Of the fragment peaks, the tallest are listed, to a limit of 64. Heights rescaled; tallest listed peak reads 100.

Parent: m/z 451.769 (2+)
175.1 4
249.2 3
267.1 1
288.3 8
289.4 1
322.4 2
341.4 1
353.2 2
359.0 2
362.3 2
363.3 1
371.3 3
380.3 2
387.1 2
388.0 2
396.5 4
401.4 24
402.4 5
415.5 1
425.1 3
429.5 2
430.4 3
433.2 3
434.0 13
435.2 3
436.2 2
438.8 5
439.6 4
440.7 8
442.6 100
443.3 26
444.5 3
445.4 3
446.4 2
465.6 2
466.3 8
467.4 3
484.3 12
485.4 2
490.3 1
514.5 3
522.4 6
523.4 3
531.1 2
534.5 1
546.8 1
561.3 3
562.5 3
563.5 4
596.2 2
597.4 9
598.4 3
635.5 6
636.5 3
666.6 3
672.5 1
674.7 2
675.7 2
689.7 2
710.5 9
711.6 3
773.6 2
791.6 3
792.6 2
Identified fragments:
175.1	y1
371.3	b4-H2O
401.4	y3
402.4	y3 isotope
442.6	precursor-H2O++
484.3	b5-H2O
485.4	b5-H2O isotope
514.5	y4
597.4	b6-H2O or y5-H2O
710.5	b7-H2O
711.6	b7-H2O isotope
Top candidate: EGTTIIIR (confidence 0.98)
Modifications: none | Theoretical neutral mass: 901.5233 Da | Matched intensity: 49% | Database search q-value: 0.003 | Taxon: Selaginella moellendorffii | Precursor neutral mass: 901.523 Da

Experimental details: Organism: Selaginella moellendorffii. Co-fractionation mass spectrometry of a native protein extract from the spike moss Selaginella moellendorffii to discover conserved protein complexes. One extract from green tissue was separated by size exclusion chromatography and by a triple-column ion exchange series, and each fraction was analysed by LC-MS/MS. Proteins were cut into peptides with trypsin. Instrument for these spectra: Orbitrap Fusion Lumos. Low-resolution MS/MS; allow 0.5 m/z on fragment masses.